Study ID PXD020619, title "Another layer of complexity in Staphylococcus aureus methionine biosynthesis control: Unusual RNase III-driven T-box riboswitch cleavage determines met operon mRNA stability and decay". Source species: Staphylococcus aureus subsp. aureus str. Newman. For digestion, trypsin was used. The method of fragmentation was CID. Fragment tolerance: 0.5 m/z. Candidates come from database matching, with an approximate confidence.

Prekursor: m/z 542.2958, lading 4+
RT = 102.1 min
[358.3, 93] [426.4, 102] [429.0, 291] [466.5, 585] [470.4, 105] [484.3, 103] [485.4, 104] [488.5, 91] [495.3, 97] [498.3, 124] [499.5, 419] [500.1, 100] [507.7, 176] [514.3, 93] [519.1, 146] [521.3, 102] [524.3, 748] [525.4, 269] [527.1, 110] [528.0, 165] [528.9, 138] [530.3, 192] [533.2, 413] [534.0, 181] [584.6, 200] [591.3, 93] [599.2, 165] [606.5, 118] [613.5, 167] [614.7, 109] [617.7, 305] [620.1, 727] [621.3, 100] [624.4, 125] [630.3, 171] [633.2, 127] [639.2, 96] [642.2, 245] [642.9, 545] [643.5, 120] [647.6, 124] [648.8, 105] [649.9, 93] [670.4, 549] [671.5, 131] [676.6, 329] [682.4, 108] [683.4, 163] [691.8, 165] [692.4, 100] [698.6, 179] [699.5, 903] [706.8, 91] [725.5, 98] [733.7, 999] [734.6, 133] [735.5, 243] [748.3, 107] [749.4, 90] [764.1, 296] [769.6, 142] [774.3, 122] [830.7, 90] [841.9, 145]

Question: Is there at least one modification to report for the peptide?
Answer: Yes, report a heavy SILAC label on R1, a heavy SILAC label on R3 and a heavy SILAC label on R19.

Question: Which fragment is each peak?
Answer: {"y4": 484.3, "y6 +GE": 670.4, "b11++": 642.9, "b12++ +I": 699.5, "y6 isotope": 671.5}

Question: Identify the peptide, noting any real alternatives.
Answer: R(+10)PR(+10)PNVAEVMNIVGEIEGR(+10)
Chance of being right: 0.98